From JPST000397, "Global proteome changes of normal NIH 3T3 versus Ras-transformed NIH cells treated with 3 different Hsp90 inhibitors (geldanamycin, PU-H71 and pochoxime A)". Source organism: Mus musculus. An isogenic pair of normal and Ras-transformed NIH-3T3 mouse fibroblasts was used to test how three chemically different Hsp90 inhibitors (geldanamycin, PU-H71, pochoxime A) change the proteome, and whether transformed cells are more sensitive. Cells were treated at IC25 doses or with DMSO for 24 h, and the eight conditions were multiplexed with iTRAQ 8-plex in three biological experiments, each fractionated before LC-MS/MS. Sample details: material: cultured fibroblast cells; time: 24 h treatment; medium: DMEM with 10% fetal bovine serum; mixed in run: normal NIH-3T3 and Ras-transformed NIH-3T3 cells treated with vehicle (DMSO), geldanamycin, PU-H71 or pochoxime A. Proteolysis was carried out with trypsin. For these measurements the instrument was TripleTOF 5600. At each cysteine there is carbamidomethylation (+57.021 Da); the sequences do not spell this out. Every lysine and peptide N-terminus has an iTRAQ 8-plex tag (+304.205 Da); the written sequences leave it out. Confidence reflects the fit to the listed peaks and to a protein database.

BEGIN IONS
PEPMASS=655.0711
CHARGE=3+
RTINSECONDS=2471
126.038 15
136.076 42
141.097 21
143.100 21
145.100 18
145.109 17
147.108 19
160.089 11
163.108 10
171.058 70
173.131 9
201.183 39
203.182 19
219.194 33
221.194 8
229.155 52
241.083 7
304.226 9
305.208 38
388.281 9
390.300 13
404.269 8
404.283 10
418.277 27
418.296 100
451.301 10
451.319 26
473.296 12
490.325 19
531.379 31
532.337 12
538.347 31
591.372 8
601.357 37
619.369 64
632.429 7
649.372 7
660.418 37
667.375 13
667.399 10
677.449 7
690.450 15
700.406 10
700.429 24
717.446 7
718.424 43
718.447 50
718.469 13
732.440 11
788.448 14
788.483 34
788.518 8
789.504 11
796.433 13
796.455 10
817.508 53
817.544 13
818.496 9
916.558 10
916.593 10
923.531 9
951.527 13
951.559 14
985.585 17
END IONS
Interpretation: LGGSVVVSLEGKPL
Posterior probability: 99%
Runners-up: n/a
Formula: C75[13C]14H155N21[15N]2O25 | Calculated mass: 1962.1975 Da | Error: -3.1 ppm | Share of listed intensity explained: 35% | Bond coverage: 9 of 13 | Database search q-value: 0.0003 | Protein match: Cofilin-2 (Cfl2, P45591) | Residues: 153-166 | Precursor neutral mass: 1962.191 Da | Order not fixed by the main ion series: S8-E10, G11-K12
Assignments: 229.155 (y_2) | 718.469 (y_4) | 418.296 (b_1) | 532.337 (b_3) | 619.369 (b_4) | 718.447 (b_5) | 817.508 (b_6) | 916.593 (b_7) | 916.558 (b_13++) | 601.357 (b_4-H2O) | 700.429 (b_5-H2O) | 985.585 (b_8-H2O) | 390.300 (a_1) | 591.372 (a_4) | 690.450 (a_5)